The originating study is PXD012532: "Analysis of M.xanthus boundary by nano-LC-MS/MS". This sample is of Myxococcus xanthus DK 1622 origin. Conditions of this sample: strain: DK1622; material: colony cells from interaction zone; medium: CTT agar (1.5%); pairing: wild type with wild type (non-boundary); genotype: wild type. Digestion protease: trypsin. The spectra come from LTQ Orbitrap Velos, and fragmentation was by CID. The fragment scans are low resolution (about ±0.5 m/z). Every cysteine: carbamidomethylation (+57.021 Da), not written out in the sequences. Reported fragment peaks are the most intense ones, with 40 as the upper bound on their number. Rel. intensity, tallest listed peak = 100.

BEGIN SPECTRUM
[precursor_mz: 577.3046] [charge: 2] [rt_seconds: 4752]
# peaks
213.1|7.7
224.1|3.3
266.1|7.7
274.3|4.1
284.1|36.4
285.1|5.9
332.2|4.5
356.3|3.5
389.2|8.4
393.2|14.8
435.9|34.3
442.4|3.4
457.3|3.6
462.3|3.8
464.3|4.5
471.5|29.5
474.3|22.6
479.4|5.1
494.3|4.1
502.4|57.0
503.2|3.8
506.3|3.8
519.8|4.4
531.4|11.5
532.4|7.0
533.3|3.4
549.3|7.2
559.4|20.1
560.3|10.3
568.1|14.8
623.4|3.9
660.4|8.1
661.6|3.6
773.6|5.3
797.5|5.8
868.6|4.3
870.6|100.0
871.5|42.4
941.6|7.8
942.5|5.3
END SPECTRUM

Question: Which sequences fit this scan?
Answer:
1. DPAPLEAWVR 0.99

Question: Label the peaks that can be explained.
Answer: b2 = 213.1 | b3-H2O = 266.1 | y2 = 274.3 | b3 = 284.1 | y7^2 = 435.9 | y3-H2O = 442.4 | y8^2 = 471.5 | b5 = 494.3 | y9^2 = 519.8 | y4 = 531.4 | precursor-H2O^2 = 568.1 | b6 = 623.4 | y5 = 660.4 | y6 = 773.6 | y7 = 870.6 | y7+i = 871.5 | y8 = 941.6 | y8+i = 942.5